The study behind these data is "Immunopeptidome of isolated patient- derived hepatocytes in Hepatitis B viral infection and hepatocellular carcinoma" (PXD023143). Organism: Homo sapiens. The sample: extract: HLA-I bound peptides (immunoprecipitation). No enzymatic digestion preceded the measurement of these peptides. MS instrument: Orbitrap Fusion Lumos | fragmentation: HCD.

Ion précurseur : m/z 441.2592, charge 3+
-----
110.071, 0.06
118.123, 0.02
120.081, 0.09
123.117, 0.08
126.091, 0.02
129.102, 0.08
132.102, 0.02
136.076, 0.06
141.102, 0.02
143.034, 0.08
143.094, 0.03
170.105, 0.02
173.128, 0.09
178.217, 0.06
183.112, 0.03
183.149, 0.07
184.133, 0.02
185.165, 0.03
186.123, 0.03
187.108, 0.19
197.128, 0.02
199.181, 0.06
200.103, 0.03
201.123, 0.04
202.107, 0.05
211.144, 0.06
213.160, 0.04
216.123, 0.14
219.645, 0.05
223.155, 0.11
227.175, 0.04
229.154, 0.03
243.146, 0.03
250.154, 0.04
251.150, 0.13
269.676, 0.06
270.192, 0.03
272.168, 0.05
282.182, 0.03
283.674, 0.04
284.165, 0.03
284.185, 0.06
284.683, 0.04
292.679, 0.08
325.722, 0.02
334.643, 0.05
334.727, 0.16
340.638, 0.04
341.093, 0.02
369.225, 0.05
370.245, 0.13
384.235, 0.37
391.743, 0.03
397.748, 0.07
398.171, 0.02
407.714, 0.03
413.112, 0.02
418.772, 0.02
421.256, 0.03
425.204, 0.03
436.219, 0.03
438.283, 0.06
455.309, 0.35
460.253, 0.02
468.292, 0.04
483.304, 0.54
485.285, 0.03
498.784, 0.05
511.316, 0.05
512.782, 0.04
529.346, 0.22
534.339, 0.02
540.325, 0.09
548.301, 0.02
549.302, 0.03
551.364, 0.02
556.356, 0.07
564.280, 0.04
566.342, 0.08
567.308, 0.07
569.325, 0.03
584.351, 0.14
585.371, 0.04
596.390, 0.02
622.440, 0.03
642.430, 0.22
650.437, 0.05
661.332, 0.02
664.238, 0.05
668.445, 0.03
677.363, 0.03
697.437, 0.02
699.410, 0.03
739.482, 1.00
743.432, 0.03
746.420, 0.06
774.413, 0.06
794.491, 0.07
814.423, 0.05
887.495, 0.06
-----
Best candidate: LLWDPTKVPPR, probability 90%
PTMs: none
Elemental formula: C63H100N16O15
Calculated mass: 1320.7554 Da
Precursor mass error: +0.3 ppm
Intensity explained: 5%
Protein's organism: Homo sapiens
Observed mass: 1320.756 Da
Stretches of unproven order: W3-D4, P9-R11
Fragment ions: 794.49: y(7), 397.75: y(7)++, 199.18: a(2), 369.23: y(3), 468.29: y(4), 227.18: b(2), 697.44: y(6), 596.39: y(5), 548.30: y(9)++